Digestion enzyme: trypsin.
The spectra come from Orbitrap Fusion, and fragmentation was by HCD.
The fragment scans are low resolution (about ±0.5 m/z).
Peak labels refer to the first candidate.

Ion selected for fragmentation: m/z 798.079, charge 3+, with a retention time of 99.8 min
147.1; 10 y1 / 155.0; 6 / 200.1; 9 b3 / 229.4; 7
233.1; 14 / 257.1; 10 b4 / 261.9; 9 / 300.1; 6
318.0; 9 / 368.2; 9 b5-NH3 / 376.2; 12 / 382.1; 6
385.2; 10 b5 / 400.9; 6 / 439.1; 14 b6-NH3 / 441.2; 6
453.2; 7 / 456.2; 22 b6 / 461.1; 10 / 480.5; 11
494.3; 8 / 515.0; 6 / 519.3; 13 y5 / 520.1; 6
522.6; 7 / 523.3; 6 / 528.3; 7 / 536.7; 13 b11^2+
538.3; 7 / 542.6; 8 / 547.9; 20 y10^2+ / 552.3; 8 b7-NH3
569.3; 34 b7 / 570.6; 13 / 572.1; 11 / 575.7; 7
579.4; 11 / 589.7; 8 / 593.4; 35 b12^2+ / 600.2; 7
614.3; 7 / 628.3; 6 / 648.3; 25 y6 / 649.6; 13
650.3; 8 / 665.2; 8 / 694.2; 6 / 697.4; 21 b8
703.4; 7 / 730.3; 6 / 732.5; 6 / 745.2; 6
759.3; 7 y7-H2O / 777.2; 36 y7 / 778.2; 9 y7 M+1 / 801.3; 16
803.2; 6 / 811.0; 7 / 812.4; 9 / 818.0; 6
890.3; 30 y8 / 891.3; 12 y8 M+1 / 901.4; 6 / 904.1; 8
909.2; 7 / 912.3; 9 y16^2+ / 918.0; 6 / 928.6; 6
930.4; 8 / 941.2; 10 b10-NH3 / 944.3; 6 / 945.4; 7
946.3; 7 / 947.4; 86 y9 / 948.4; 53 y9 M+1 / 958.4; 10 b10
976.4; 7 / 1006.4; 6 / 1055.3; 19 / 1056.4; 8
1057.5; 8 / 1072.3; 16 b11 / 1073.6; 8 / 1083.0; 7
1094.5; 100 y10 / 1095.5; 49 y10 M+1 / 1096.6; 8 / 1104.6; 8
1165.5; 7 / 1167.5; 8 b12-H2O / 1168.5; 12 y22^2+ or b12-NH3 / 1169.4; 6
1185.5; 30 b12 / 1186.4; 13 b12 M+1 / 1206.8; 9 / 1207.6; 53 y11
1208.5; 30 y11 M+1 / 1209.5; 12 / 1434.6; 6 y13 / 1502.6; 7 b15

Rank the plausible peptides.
{"GAAGQAIQNM(+15.99)NIIFGLEETTGLK": "confident"}

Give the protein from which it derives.
N-acetyl-gamma-glutamyl-phosphate reductase (argC, D6GTX7), residues 321 to 343.

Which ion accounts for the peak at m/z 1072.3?
It is b11 at m/z 1072.3: the first 11 residues (GAAGQAIQNMN), charge 1+.

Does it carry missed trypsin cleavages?
None.

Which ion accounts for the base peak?
For m/z 1094.5, the assignment is y10: the last 10 residues (FGLEETTGLK), charge 1+.